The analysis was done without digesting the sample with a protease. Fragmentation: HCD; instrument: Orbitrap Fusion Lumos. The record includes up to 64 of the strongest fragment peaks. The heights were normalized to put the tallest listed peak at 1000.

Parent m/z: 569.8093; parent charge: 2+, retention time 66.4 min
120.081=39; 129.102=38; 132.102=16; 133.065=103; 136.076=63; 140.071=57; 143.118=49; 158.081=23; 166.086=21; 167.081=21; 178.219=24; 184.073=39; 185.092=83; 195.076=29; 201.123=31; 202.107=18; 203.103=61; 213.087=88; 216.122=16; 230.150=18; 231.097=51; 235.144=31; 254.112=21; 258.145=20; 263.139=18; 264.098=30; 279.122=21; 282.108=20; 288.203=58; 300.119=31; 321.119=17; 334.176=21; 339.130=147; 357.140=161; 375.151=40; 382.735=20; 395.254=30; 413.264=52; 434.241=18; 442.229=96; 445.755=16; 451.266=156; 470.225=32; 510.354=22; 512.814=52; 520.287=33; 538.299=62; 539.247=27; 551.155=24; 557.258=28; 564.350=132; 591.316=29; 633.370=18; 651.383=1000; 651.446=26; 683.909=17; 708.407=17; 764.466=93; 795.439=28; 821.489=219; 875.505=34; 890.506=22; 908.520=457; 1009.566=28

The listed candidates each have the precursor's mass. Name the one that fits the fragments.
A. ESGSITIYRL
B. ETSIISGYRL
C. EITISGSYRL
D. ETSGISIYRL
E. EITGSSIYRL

(D)

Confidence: 99%
Interpreted peaks:
y1 132.102
immonium Y 136.076
internal IS 201.123
a2 203.103
b2-H2O 213.087
b2 231.097
internal SGI 258.145
y2 288.203
b3-H2O 300.119
b4-H2O 357.140
b4 375.151
y6²⁺ 382.735
y3-NH3 434.241
y8-H2O²⁺ 445.755
y3 451.266
b5-H2O 470.225
internal SIYR 520.287
b6-H2O 557.258
y4 564.350
y5-H2O 633.370
y5 651.383
y6 764.466
y7 821.489
y8-H2O 890.506
y8 908.520
y9 1009.566